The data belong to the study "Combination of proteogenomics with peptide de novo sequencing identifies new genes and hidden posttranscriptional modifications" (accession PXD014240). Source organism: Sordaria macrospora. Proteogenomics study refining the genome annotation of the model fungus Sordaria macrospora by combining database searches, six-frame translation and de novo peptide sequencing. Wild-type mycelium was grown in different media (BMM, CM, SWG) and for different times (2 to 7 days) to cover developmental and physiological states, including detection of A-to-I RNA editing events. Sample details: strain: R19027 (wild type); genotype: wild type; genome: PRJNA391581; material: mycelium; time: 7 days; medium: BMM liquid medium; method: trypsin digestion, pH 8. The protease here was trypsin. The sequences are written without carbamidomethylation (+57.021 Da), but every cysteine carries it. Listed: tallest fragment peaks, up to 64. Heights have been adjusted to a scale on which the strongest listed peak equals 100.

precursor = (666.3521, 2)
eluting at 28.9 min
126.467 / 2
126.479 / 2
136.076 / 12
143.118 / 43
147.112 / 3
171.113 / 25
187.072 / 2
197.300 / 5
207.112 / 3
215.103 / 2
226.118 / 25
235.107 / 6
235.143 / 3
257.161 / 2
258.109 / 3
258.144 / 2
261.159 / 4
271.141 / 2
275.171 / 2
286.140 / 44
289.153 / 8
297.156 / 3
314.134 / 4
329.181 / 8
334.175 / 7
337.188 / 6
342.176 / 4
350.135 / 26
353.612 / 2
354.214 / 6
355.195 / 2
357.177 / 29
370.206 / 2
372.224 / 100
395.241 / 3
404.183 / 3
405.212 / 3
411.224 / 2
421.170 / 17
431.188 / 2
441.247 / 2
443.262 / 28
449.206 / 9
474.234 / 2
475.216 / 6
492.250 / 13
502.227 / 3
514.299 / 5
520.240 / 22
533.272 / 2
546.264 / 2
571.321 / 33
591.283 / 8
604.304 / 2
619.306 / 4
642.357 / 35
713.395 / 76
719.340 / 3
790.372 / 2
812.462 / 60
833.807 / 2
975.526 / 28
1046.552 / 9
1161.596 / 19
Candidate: AVDAYVAAGAAPQK, secure, 99%
PTMs: none
Molecular formula: C59H94N16O19
Monoisotopic mass: 1330.6881 Da
Mass error: +1.1 ppm
Backbone bonds with an ion: 12 of 13
Organism: Sordaria macrospora
Measured neutral mass: 1330.690 Da
Residues the ladder does not order: A1-V2
Matched peaks: 136.076 -> immonium Y; 143.118 -> a2; 147.112 -> y1; 171.113 -> b2; 187.072 -> DA internal; 207.112 -> AY-28 internal; 215.103 -> VD internal; 226.118 -> PQ internal; 235.107 -> AY internal; 257.161 -> y2-18; 258.144 -> a3; 271.141 -> AAGA internal; 275.171 -> y2; 286.140 -> b3; 297.156 -> APQ internal; 329.181 -> a4; 334.175 -> AYV internal; 350.135 -> DAY internal; 354.214 -> y3-18; 355.195 -> y3-17; 357.177 -> b4; 372.224 -> y3; 405.212 -> AYVA internal; 443.262 -> y4; 449.206 -> VDAY internal; 502.227 -> b5-18; 514.299 -> y5; 520.240 -> b5; 571.321 -> y6; 619.306 -> b6; 642.357 -> y7; 713.395 -> y8; 812.462 -> y9; 975.526 -> y10; 1161.596 -> y12